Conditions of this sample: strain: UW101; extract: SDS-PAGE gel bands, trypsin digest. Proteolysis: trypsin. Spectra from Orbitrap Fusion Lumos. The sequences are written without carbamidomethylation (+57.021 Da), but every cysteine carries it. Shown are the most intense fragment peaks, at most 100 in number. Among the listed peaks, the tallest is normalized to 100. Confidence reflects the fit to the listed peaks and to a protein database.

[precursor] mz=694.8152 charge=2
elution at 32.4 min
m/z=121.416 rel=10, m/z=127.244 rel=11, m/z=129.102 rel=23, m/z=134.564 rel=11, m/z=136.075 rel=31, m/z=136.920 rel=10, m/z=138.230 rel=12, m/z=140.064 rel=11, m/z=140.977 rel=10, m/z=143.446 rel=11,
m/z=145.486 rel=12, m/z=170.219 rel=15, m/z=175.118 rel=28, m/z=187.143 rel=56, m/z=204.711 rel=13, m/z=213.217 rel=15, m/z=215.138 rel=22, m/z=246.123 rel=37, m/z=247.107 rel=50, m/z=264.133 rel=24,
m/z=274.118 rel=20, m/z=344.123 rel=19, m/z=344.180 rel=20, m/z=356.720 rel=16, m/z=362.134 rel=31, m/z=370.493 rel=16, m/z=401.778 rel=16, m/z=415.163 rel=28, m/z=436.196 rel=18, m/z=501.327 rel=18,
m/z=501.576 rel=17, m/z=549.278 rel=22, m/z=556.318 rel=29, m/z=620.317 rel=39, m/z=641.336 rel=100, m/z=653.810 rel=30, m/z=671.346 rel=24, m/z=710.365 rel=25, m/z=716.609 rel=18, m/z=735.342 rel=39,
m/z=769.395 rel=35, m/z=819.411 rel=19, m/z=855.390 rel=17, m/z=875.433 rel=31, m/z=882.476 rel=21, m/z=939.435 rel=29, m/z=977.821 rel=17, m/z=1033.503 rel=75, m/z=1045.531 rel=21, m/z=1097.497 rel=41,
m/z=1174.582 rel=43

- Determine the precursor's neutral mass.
  1387.616 Da [(m/z − 1.00728) × 2].

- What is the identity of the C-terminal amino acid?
  R, arginine.

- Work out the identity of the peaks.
  immonium Y (136.075); y1 (175.118); a2 (264.133); b2-H2O (274.118); b3-NH3 (362.134); y3 (436.196); y4 (549.278); y5-CH4SO (556.318); y5 (620.317); y6-CH4SO (671.346); y6 (735.342); y8-CH4SO (875.433); y8 (939.435); y10-CH4SO (1033.503); y10 (1097.497)

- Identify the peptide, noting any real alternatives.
  QYSAGFDAIM(+15.99)NR (prob. 0.99)

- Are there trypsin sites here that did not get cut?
  No, none.

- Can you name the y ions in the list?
  y1, y3, y4, y5, y6, y8 and y10.

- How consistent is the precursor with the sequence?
  The m/z calculates to 694.8168, so the error is -2.3 ppm.

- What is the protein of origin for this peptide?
  AAA ATPase (Fjoh_3041, A5FFF1), residues 1402 to 1413.